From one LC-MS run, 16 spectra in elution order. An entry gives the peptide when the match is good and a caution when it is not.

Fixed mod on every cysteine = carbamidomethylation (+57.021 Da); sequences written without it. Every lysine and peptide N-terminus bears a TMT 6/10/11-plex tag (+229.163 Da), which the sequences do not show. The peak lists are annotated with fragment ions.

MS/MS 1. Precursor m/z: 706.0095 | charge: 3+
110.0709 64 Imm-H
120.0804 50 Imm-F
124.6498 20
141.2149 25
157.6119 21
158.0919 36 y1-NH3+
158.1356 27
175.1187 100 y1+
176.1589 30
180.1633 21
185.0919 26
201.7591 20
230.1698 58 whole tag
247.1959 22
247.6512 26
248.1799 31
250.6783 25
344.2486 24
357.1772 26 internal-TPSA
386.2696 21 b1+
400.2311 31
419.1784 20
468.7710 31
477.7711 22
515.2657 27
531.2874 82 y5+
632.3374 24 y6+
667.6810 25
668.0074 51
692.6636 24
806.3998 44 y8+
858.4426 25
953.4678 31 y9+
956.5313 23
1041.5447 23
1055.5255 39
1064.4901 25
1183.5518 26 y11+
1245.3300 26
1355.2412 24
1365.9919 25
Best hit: RRHSS[Phospho]ETFSSTPSATR
Confidence in the match: 0.55
Runners-up: RRHS[Phospho]SETFSSTPSATR (0.15); RRHSSET[Phospho]FSSTPSATR (0.15)

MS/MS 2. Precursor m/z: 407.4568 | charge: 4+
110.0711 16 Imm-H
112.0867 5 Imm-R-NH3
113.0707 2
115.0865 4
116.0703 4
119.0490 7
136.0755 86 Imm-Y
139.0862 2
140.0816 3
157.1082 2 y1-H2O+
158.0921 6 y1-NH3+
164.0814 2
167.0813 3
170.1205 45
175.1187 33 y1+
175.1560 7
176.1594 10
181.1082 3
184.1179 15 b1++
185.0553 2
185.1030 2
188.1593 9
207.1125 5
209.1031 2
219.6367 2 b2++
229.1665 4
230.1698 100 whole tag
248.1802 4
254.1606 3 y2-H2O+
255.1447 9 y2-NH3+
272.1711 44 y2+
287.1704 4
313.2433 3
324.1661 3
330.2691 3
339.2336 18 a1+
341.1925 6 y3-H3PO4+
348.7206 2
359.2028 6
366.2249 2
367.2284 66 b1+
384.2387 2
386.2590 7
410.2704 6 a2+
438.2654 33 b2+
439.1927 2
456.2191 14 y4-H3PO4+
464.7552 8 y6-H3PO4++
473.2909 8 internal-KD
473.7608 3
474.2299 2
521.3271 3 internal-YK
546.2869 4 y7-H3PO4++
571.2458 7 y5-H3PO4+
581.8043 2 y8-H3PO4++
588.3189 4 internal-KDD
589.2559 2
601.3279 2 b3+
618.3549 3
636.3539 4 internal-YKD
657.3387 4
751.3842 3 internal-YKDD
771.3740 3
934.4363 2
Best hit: HAYKDDS[Phospho]PR
Confidence in the match: 0.99
Modified residues: phosphorylation on S7; Molecular formula: C62[13C]8H110N17[15N]2O23P; Share of listed intensity explained: 75%; Residues the ladder does not order: K4-S7

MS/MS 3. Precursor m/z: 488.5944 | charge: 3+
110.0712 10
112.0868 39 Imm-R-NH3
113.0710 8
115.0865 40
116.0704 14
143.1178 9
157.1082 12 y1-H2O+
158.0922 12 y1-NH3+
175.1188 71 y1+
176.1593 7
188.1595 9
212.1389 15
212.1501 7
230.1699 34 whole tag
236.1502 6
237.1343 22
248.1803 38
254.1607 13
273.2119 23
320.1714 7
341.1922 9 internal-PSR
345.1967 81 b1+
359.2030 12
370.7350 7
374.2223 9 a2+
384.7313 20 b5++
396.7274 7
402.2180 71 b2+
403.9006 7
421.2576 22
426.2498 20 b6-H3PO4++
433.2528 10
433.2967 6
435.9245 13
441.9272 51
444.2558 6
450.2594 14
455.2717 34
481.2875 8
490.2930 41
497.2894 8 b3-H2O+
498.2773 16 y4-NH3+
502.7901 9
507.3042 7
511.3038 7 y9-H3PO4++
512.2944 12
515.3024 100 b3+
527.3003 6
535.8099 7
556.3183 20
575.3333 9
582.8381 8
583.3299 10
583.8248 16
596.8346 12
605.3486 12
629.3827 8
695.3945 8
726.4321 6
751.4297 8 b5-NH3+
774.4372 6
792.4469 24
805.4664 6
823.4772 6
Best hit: DGLPRT[Phospho]PSRR
Confidence in the match: 0.75
Runners-up: DGLPRTPS[Phospho]RR (0.25)

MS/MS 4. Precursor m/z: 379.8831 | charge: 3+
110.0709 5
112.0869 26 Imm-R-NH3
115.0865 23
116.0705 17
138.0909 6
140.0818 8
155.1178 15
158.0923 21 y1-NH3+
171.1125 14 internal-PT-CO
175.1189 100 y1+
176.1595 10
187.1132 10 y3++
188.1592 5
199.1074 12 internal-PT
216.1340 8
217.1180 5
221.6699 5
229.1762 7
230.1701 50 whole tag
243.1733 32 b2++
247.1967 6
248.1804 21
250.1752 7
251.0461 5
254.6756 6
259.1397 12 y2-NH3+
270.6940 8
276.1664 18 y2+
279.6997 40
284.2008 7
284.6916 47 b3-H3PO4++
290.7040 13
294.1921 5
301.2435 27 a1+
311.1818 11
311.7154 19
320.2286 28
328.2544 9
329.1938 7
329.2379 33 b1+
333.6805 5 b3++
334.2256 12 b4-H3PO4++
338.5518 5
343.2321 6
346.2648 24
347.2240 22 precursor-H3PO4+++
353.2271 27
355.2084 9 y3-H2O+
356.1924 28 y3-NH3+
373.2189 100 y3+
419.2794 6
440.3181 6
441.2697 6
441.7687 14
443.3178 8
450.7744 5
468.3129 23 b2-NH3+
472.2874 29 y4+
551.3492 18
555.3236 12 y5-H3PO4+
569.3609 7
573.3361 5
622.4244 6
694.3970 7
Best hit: VRT[Phospho]VPTR
Confidence in the match: 0.99
Modified residues: phosphorylation on T3; Molecular formula: C43[13C]4H86N14[15N]O15P; Share of listed intensity explained: 59%; Residues the ladder does not order: none

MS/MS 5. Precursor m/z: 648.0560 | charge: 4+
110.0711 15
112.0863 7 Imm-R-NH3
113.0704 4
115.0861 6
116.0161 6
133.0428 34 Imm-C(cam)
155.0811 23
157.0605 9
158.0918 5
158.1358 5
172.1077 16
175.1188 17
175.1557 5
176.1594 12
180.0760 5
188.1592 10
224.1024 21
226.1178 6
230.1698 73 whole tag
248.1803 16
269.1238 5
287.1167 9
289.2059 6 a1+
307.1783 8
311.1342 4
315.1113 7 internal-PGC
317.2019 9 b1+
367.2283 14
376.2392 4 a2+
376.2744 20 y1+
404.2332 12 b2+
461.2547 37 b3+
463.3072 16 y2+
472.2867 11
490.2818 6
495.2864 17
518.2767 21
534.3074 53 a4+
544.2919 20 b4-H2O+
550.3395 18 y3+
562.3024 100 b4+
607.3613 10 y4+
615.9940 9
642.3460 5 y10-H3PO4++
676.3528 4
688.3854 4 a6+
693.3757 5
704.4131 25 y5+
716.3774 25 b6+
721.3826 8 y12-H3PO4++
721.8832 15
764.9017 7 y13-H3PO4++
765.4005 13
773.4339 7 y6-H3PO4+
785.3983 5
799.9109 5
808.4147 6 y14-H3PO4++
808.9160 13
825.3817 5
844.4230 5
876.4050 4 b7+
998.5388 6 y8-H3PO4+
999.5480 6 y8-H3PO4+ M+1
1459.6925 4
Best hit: SSGTPGCSSGTERPQS[Phospho]PGSSK
Confidence in the match: 0.98
Modified residues: phosphorylation on S16; Molecular formula: C95[13C]8H172N29[15N]2O42PS; Share of listed intensity explained: 60%; Residues the ladder does not order: P5-G6, S8-S16

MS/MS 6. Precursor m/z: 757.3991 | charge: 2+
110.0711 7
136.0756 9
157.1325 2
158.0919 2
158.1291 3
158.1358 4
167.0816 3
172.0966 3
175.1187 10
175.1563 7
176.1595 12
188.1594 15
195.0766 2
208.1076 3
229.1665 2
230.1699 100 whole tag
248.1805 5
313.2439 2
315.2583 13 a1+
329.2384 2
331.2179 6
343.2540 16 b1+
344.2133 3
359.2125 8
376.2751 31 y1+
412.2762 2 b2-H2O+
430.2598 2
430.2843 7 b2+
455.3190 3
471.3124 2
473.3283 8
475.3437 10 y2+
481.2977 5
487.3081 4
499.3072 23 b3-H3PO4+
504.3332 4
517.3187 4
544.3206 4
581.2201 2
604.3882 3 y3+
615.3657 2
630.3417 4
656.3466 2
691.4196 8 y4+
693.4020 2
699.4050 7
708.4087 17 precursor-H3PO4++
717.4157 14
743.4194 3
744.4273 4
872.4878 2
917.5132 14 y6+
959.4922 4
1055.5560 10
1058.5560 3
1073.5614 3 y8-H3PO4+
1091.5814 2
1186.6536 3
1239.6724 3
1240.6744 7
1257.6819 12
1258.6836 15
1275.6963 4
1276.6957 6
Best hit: LSS[Phospho]PESEVK
Confidence in the match: 0.98
Modified residues: phosphorylation on S3; Molecular formula: C57[13C]8H111N12[15N]2O24P; Share of listed intensity explained: 49%; Residues the ladder does not order: P4-E5

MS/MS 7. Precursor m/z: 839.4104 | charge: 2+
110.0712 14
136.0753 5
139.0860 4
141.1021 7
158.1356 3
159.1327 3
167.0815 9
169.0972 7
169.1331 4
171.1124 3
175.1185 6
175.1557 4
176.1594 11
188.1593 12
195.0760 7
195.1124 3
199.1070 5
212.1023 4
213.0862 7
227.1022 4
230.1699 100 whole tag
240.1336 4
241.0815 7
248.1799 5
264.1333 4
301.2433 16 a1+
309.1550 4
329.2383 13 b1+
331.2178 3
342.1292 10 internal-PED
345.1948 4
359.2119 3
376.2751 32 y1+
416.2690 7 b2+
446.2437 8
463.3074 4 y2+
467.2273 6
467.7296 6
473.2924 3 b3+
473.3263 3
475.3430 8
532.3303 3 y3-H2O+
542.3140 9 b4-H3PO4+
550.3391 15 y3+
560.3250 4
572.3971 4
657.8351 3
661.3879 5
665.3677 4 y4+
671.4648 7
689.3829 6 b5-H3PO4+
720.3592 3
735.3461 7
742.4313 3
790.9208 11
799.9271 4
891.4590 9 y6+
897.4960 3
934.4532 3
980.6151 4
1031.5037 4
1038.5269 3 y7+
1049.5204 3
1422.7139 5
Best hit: VSGS[Phospho]FPEDSSK
Confidence in the match: 0.99
Modified residues: phosphorylation on S4; Molecular formula: C64[13C]8H115N14[15N]2O27P; Share of listed intensity explained: 47%; Residues the ladder does not order: P6-E7

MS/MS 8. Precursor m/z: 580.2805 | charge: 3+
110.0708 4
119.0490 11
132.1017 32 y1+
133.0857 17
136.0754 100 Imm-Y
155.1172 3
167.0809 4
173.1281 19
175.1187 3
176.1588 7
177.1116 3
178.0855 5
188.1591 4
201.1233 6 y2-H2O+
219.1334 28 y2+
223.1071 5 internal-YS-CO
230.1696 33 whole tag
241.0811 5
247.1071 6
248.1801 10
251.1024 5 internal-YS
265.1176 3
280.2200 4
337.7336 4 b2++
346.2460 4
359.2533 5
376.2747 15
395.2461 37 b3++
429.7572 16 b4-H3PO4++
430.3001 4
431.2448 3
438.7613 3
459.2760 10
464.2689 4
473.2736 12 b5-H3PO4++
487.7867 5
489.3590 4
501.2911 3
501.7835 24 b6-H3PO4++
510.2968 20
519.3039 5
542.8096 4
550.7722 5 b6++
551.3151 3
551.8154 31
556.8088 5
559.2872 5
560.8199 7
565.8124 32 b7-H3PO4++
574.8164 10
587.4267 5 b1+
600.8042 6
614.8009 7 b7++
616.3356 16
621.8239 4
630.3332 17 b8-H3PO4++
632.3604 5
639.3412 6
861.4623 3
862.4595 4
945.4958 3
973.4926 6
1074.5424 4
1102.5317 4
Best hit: KSDS[Phospho]SGQEYSL
Confidence in the match: 0.65
Runners-up: KSDSS[Phospho]GQEYSL (0.30)

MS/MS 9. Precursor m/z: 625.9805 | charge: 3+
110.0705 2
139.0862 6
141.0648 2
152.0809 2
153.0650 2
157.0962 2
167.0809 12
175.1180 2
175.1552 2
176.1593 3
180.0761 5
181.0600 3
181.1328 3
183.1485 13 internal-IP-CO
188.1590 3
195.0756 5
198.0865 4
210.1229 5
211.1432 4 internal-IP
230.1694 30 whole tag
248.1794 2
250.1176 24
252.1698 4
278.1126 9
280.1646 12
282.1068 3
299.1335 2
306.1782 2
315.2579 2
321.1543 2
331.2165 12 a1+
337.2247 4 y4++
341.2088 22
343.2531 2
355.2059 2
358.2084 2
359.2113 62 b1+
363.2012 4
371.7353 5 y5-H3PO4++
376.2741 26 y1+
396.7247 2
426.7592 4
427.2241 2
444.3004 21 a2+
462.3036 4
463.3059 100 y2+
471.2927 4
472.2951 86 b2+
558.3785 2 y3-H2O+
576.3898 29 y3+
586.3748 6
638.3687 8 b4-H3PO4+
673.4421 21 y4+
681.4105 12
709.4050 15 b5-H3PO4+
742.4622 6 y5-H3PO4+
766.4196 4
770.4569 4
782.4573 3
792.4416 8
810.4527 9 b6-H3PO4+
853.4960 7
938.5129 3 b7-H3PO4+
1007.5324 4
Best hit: EIPS[Phospho]ATQS[Phospho]PISK
Confidence in the match: 0.95
Modified residues: phosphorylation on S4 and phosphorylation on S8; Molecular formula: C70[13C]8H134N16[15N]2O30P2; Share of listed intensity explained: 68%; Residues the ladder does not order: P3-S8

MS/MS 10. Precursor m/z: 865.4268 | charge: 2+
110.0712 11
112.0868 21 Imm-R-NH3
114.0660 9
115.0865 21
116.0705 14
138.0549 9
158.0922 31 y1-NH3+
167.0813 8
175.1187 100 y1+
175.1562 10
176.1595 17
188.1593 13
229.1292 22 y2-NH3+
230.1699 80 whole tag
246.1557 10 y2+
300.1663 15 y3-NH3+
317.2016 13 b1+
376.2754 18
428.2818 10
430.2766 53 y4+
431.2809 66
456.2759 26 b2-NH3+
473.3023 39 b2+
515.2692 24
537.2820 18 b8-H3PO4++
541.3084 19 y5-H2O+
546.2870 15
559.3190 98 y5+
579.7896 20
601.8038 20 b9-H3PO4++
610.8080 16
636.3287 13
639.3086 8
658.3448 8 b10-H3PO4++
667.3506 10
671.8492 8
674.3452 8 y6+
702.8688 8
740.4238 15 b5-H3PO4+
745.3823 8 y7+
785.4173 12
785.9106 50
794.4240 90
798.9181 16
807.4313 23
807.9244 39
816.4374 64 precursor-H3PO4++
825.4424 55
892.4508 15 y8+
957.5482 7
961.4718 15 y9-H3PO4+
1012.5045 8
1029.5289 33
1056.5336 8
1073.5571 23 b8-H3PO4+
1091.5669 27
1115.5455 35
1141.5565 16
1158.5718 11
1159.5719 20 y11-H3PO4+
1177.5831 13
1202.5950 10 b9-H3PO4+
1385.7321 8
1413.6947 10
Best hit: SRPTS[Phospho]FADELAAR
Confidence in the match: 0.95
Modified residues: phosphorylation on S5; Molecular formula: C68[13C]4H118N20[15N]O26P; Share of listed intensity explained: 49%; Residues the ladder does not order: P3-S5, L10-A11

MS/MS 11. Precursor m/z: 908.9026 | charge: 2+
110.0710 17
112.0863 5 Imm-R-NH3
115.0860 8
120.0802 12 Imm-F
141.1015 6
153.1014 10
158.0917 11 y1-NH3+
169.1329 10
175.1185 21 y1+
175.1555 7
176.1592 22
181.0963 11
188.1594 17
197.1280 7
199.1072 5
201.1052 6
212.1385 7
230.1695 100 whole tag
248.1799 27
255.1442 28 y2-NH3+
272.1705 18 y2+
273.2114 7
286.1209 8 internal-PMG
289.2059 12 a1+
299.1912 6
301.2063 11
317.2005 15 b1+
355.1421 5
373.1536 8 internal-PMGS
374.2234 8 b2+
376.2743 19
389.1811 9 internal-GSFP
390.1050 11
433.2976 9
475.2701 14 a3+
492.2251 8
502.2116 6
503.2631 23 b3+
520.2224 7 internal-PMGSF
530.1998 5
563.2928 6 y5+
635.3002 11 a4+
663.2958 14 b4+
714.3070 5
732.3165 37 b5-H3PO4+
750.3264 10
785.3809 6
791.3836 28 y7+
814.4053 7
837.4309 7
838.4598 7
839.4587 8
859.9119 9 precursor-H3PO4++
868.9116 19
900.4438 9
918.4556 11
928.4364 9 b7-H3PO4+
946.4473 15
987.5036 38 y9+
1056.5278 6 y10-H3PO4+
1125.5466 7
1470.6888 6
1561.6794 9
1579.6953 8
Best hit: SGECS[Phospho]PVPMGSFPR
Confidence in the match: 0.99
Modified residues: phosphorylation on S5; Molecular formula: C71[13C]4H119N19[15N]O26PS2; Share of listed intensity explained: 54%; Residues the ladder does not order: P6-V7, P8-M9, G10-F12

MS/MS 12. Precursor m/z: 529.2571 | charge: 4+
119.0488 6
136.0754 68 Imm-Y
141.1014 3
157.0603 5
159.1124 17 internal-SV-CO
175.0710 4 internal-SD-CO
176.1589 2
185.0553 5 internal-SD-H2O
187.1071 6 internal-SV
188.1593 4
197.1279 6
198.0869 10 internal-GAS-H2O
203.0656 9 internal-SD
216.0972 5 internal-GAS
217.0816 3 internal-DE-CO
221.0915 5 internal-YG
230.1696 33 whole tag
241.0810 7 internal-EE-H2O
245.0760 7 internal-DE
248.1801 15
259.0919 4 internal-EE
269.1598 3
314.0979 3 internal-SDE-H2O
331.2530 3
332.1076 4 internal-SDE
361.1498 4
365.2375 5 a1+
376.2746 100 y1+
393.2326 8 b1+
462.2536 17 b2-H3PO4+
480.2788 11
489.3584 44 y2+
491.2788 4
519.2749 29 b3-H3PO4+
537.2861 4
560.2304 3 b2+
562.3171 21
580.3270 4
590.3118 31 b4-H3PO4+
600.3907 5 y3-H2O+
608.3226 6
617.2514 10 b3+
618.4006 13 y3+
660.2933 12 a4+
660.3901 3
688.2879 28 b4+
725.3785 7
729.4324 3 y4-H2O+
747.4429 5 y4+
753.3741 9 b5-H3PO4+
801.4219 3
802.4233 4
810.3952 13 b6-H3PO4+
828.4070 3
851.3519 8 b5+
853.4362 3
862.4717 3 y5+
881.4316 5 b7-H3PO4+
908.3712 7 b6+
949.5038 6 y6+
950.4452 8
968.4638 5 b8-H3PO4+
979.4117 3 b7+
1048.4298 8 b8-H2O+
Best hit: YS[Phospho]GAYGASVSDEELK
Confidence in the match: 0.99
Modified residues: phosphorylation on S2; Molecular formula: C84[13C]8H143N18[15N]2O34P; Share of listed intensity explained: 81%; Residues the ladder does not order: S8-V9

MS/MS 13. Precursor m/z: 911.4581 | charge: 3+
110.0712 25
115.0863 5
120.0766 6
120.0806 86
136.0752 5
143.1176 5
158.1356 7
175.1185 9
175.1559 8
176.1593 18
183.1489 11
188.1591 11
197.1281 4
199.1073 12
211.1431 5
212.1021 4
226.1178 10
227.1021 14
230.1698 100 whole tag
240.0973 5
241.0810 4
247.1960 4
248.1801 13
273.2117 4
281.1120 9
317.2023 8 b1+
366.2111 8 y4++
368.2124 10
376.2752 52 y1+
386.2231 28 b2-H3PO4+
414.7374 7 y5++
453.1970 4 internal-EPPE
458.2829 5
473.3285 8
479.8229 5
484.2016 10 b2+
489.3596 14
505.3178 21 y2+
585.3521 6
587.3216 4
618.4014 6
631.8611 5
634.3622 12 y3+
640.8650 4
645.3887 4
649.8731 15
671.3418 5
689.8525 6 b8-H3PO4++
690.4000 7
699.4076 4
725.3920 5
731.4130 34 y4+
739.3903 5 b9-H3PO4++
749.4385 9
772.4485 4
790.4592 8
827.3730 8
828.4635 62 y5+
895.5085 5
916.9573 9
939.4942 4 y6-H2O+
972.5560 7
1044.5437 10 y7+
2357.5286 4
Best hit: SS[Phospho]PKS[Phospho]EIEVISEPPEEK
Confidence in the match: 0.55
Runners-up: SS[Phospho]PKSEIEVIS[Phospho]EPPEEK (0.40)

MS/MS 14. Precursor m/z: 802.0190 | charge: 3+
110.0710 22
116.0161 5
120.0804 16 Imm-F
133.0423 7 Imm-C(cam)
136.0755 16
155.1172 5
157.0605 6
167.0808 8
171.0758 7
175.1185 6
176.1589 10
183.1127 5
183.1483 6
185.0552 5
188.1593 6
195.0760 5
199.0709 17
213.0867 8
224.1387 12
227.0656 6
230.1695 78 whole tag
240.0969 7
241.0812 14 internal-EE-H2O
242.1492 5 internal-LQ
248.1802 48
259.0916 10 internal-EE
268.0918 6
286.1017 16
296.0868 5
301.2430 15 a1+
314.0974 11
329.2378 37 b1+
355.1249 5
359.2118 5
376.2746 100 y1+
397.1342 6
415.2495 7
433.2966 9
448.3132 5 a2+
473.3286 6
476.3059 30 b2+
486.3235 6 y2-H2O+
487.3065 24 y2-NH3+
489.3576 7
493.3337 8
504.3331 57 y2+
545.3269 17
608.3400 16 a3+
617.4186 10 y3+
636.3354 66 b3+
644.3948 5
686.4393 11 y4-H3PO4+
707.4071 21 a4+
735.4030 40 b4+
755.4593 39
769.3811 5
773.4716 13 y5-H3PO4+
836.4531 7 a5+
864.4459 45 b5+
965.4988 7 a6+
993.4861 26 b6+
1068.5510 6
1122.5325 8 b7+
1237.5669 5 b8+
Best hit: VFCVEEEDS[Phospho]ESS[Phospho]LQK
Confidence in the match: 0.65
Runners-up: VFCVEEEDS[Phospho]ES[Phospho]SLQK (0.30)

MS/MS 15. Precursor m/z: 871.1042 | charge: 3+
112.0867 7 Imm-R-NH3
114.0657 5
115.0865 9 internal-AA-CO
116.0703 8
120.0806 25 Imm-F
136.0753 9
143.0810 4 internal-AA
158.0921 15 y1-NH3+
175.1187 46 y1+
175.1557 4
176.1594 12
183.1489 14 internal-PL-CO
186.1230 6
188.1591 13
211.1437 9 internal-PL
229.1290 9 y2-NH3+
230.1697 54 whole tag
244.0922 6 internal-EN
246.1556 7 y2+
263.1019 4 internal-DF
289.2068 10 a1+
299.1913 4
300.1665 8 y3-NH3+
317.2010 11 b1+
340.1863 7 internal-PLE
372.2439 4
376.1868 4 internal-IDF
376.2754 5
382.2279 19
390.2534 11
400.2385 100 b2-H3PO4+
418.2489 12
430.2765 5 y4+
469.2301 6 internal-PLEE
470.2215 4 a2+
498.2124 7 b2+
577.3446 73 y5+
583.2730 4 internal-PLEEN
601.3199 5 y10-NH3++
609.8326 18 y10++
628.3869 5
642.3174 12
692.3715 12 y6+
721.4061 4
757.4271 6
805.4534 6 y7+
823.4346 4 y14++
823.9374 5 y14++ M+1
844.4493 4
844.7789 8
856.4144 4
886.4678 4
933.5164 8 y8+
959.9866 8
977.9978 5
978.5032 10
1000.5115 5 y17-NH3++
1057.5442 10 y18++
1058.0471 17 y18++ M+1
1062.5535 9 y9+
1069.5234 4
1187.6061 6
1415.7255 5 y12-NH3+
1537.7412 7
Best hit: ST[Phospho]PLEENVVDREQIDFLAAR
Confidence in the match: 0.95
Modified residues: phosphorylation on T2; Molecular formula: C107[13C]4H181N29[15N]O40P; Share of listed intensity explained: 74%; Residues the ladder does not order: P3-E6, N7-D10, L17-A18

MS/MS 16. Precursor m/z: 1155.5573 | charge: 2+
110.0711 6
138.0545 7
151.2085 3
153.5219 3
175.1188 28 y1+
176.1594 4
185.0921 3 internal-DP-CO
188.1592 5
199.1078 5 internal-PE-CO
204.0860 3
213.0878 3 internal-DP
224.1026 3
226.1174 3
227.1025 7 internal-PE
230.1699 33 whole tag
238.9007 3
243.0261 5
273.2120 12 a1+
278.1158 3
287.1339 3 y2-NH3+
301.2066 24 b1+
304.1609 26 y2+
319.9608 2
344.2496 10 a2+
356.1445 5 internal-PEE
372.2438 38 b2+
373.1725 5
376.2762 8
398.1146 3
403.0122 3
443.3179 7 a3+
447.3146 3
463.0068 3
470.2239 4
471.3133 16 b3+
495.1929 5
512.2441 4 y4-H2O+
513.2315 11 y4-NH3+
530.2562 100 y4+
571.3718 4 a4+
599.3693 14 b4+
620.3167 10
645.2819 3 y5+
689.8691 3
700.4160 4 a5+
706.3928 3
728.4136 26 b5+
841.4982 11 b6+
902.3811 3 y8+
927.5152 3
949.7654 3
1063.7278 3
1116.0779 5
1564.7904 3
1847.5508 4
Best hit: AAVQELSS[Phospho]SILAGEDPEER
Confidence in the match: 0.40
Runners-up: AAVQELS[Phospho]SSILAGEDPEER (0.35); AAVQELSSS[Phospho]ILAGEDPEER (0.25)

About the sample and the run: Sample organism: Homo sapiens. Peptides were generated by digestion with trypsin. Acquired on Q Exactive.